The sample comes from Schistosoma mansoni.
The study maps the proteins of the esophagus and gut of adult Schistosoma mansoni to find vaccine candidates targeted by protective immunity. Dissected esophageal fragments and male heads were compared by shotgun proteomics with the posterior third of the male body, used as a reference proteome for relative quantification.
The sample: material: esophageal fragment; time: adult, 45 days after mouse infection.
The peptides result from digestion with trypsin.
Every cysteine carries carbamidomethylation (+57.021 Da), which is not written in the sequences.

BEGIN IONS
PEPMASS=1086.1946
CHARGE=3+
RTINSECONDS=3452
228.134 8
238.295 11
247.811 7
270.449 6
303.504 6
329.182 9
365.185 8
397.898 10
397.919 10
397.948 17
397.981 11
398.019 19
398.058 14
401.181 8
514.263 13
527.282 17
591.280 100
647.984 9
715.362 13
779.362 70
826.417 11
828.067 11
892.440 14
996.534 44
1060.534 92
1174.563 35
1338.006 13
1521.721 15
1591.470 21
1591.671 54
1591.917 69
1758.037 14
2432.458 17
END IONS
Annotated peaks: 365.185: y_3 +AM(+15.99)K | 591.280: y_5 +PE | 779.362: y_7 +ST | 892.440: y_8 +L | 1060.534: y_10 +PA | 228.134: b_2 +IN | 329.182: b_3 +T | 514.263: b_5 +NA | 1174.563: b_12 | 527.282: y_5-CH4SO | 715.362: y_7-CH4SO | 996.534: y_10-CH4SO
Likeliest peptide: INTNASSTLSNAYTNALGSTTNPALSTPEAM(+15.99)K
ID confidence: probable, 90%
Modifications: oxidation on M31; Bond coverage: 9 of 31; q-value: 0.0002; Observed mass: 3255.562 Da